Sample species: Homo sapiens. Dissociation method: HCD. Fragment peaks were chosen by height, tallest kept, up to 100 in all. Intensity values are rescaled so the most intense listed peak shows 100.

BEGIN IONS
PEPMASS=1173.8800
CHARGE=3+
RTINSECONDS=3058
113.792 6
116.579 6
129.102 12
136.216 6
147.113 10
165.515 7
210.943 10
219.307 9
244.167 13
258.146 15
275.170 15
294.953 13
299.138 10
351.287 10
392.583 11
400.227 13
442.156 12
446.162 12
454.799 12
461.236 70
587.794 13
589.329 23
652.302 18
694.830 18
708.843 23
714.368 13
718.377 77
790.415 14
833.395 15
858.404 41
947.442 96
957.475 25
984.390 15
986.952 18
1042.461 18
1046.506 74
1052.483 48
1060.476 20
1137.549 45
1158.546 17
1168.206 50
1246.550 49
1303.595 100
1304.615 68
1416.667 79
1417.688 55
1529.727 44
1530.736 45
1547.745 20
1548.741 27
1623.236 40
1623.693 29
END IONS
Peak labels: [(147.11, "y(1)"), (275.17, "y(2)"), (461.24, "y(4)"), (589.33, "y(5)"), (718.38, "y(6)"), (833.40, "y(7)"), (947.44, "y(8)"), (1046.51, "y(9)"), (587.79, "y(10)++"), (1303.60, "y(11)"), (652.30, "y(11)++"), (708.84, "y(12)++"), (1547.75, "y(13)"), (1137.55, "y(20)++"), (1060.48, "b(9)"), (1246.55, "b(11)"), (1416.67, "b(13)"), (1529.73, "b(14)"), (858.40, "b(16)++"), (986.95, "b(18)++"), (1052.48, "b(19)++"), (1623.24, "b(29)++"), (129.10, "y(1)-H2O"), (258.15, "y(2)-NH3"), (1530.74, "y(13)-NH3"), (1042.46, "b(9)-H2O"), (1168.21, "precursor-NH3+++"), (1548.74, "y(13) M+1")]
Proposed sequence: EGTLREDVC[Carbamidomethyl]ADGLLGEEQMIEQVNDEKGEQK
Estimated confidence: confident, 99%
PTMs: carbamidomethylation on C9; Chemical formula: C143H235N41O58S2; Intensity explained: 73%; Bond coverage: 17 of 30; Measured neutral mass: 3518.618 Da